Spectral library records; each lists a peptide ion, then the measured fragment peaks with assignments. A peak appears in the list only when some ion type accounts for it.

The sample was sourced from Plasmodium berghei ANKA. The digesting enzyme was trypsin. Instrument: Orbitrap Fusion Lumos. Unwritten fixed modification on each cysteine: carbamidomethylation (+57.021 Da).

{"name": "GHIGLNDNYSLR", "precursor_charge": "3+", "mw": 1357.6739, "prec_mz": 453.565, "ms2": [[136.076, 100, "immonium Y"], [175.119, 40, "y1"], [195.088, 31, "b2"], [288.203, 43, "y2"], [365.194, 31, "b4"], [375.237, 55, "y3"], [538.302, 24, "y4"]]}
Reliability: 99%

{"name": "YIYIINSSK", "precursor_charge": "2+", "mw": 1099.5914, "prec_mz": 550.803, "ms2": [[129.102, 25, "y1-H2O"], [136.076, 78, "immonium Y"], [147.113, 14, "y1"], [249.161, 100, "a2"], [277.156, 16, "b2"], [435.220, 23, "y4"], [548.306, 50, "y5"], [661.391, 25, "y6"], [824.454, 79, "y7"], [937.530, 17, "y8"]]}
Reliability: 99%

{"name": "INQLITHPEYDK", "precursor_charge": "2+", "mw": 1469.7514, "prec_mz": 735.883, "ms2": [[130.086, 11, "y1-NH3"], [147.113, 18, "y1"], [211.109, 14, "b2-NH3"], [356.195, 54, "b3"], [425.204, 16, "y3"], [613.806, 18, "y10-NH3^2"], [651.299, 100, "y5"], [889.408, 53, "y7"], [1002.491, 54, "y8"], [1115.573, 31, "y9"]]}
Reliability: 99%